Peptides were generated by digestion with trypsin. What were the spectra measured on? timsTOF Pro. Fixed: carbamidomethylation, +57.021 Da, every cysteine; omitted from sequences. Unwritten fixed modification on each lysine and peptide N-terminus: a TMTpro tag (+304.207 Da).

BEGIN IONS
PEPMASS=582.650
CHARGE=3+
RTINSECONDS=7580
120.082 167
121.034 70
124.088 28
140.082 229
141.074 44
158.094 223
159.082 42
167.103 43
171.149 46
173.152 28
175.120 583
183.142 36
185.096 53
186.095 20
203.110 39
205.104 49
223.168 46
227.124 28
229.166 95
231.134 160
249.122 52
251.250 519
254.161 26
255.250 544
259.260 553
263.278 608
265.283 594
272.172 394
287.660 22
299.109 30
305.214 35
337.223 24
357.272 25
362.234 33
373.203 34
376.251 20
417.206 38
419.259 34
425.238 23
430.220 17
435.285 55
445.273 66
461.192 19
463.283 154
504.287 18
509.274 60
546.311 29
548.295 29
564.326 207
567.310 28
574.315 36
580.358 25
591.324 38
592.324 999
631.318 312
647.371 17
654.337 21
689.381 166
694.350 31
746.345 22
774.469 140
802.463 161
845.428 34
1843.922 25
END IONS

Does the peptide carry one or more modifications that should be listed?
Modifications to report: none.

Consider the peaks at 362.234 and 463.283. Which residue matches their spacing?
Between the peaks lies a gap of 101.049, matching threonine (T), for which the residue mass is 101.048.

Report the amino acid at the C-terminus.
The residue is arginine (R).

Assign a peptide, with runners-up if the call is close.
GTEPIVVDPFDPR
Reliability: 99%

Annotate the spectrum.
F immonium: 120.082
y1-NH3: 158.094
y1: 175.120
y3-H2O++: 185.096
y2-H2O: 254.161
y2: 272.172
cleaved tag: 305.214
b1: 362.234
a2: 435.285
b2-H2O: 445.273
b2: 463.283
a3: 564.326
b3-H2O: 574.315
b3: 592.324
y5: 631.318
b4: 689.381
y6: 746.345
a5: 774.469
b5: 802.463
y7: 845.428